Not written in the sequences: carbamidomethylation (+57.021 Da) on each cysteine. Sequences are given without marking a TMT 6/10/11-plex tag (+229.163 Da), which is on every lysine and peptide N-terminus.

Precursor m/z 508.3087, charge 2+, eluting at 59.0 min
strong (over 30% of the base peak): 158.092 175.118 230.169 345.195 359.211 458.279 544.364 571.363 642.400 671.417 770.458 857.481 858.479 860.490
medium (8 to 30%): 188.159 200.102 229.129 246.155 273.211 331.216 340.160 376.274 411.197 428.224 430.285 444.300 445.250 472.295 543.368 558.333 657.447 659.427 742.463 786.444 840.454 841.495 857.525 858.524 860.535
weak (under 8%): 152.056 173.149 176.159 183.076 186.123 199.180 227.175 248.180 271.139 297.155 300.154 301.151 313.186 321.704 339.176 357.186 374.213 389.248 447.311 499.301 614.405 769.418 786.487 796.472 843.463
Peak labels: 158.092 (y1-NH3); 175.118 (y1); 199.180 (internal-LI-CO); 200.102 (internal-AQ); 227.175 (internal-LI); 229.129 (y2-NH3); 230.169 (tag ion); 246.155 (y2); 271.139 (internal-AQA); 313.186 (internal-IAQ); 345.195 (b1); 357.186 (y3-NH3); 374.213 (y3); 428.224 (y4-NH3); 430.285 (a2); 445.250 (y4); 458.279 (b2); 499.301 (prec-H2O²⁺); 543.368 (a3); 558.333 (y5); 571.363 (b3); 614.405 (a4); 642.400 (b4); 671.417 (y6); 742.463 (a5); 770.458 (b5); 841.495 (b6)
Best match: DLIAQAR
P(correct): 0.80
Also possible: DLLAQAR (confidence 0.20)
The sequence fits with Ile and with Leu.
Observed mass: 1014.603 Da

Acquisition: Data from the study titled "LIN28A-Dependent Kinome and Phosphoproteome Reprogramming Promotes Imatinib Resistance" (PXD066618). Sample species: Homo sapiens. SP3 cleanup, LysC/trypsin digestion, TMT-11plex labelling with pervanadate-treated pTyr booster channel; SH2-superbinder pTyr enrichment then Ti4+-IMAC pSer/pThr enrichment; high-pH reversed-phase fractionation; nanoLC C18 on a Q Exactive Plus in DDA mode. Recorded for this sample: material: cells; medium: IMDM with GlutaMAX and 10% fetal bovine serum; extract: pSer/pThr phosphopeptides (Ti4+-IMAC). Peptides were produced with trypsin as the protease. Instrument: Q Exactive Plus; fragmentation: HCD.